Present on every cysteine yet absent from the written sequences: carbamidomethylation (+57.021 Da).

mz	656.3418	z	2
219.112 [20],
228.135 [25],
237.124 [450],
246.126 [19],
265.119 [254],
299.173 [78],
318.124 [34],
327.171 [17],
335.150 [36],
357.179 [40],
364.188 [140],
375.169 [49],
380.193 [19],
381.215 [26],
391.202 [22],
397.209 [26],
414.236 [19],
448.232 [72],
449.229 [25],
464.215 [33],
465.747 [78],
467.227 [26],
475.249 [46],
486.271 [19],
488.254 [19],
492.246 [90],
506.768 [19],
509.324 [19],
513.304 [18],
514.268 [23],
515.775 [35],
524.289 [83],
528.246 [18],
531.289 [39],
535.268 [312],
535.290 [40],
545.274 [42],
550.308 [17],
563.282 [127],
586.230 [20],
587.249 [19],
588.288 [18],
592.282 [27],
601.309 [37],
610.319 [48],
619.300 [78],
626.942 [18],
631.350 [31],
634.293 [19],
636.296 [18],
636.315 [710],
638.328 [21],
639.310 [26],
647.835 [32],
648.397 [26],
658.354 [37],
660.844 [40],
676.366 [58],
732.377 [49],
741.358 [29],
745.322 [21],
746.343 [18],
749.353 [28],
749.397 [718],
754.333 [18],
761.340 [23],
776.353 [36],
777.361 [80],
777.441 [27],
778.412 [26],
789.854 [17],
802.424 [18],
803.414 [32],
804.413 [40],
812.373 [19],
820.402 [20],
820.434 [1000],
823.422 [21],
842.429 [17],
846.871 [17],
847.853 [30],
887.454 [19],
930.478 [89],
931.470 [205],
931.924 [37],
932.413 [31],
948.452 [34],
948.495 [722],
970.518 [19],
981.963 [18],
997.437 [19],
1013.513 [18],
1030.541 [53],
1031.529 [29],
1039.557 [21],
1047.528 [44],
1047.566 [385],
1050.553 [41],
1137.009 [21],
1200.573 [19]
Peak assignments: y2 335.150 | y3 448.232 | y4 535.268 | y5 636.315 | y6 749.397 | y7 820.434 | y8 948.495 | y9 1047.566 | y9(2+) 524.289 | b2 265.119 | b3 364.188 | b4 492.246 | b5 563.282 | b6 676.366 | y2-17 318.124 | y6-17 732.377 | y7-18 802.424 | y7-17 803.414 | y8-18 930.478 | y8-17 931.470 | y8-18(2+) 465.747 | y9-17 1030.541 | y9-17(2+) 515.775 | b5-18 545.274 | b6-18 658.354 | a2 237.124 | a5 535.290 | precursor-17(2+) 647.835 | int. VQ 228.135 | int. VQA 299.173 | int. QALT 414.236
Proposed peptide: TYVQALTSICR (high, 99%)
Mods: only the fixed ones; Calculated mass: 1310.6653 Da; Precursor error: +2.9 ppm; Bonds covered: 8 of 10; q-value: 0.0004; Measured neutral mass: 1310.669 Da; Order taken from the database: T1-Y2, C10-R11

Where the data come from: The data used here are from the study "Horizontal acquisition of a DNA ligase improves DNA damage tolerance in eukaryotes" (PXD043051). Sample species: Adineta vaga. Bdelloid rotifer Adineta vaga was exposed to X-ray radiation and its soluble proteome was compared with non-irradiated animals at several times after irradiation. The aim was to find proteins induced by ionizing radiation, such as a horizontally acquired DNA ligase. The sample: material: whole animal soluble protein extract. The proteins had been digested by trypsin. The data come from timsTOF Pro.